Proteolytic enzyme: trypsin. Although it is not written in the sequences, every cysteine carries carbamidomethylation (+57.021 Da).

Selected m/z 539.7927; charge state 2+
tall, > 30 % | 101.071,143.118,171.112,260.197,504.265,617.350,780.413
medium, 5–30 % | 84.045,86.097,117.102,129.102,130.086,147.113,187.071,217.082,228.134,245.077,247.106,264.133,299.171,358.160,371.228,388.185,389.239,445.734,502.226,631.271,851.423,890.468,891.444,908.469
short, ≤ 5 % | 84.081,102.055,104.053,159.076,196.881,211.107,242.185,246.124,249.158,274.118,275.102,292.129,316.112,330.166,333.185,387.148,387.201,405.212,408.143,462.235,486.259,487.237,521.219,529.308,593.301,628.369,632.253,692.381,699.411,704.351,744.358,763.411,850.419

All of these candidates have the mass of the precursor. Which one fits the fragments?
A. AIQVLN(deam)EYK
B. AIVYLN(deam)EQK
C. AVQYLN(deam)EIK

AVQYLN(deam)EIK, candidate C.

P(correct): 99%
Fragment matches:
ion	m/z
Imm-E-H2O	84.045
Imm-K-NH3	84.081
Imm-L/I	86.097
Imm-Q	101.071
Imm-E	102.055
y1-H2O	129.102
y1-NH3	130.086
a2	143.118
y1	147.113
b2	171.112
int. N(deam)E-CO	217.082
int. VQ	228.134
y2-H2O	242.185
int. N(deam)E	245.077
y2	260.197
int. QY-CO	264.133
int. QY	292.129
b3	299.171
int. LN(deam)E	358.160
y3-H2O	371.228
y3	389.239
int. QYL	405.212
y7-H2O^2	445.734
b4	462.235
y4-H2O	486.259
y4-NH3	487.237
y4	504.265
y5	617.350
y6	780.413
y7-H2O	890.468
y7-NH3	891.444
y7	908.469